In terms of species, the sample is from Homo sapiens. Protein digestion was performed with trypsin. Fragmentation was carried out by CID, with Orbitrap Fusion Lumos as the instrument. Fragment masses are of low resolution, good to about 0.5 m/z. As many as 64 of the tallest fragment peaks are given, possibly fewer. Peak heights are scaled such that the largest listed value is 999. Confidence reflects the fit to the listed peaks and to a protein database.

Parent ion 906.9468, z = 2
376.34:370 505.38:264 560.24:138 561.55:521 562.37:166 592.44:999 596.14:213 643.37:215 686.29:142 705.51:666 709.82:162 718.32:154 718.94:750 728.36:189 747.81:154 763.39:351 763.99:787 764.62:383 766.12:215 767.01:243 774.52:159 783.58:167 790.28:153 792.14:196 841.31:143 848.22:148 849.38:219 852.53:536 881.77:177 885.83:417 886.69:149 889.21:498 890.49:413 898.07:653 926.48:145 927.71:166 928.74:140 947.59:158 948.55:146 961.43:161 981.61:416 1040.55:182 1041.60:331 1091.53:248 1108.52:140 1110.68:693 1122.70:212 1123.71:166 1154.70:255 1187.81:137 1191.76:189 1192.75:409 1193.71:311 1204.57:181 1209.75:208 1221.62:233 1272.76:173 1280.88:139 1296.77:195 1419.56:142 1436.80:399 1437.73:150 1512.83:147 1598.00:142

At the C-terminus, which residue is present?
Residue: lysine (K).

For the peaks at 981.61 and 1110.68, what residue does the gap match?
Here the gap is 129.07, a match for glutamate (E) with its residue mass of 129.04.

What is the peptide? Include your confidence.
1. WNTDSVEEFLSEK[+229.1629]: very high

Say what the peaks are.
376.34 y1, 505.38 y2, 592.44 y3, 705.51 y4, 852.53 y5, 981.61 y6, 1110.68 y7, 1209.75 y8, 1296.77 y9, 1512.83 y11, 961.43 b8, 1108.52 b9, 1221.62 b10, 1191.76 y8-H2O, 686.29 b6-NH3, 1091.53 b9-NH3, 1204.57 b10-NH3, 898.07 precursor-H2O++

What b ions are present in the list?
b8, b9 and b10.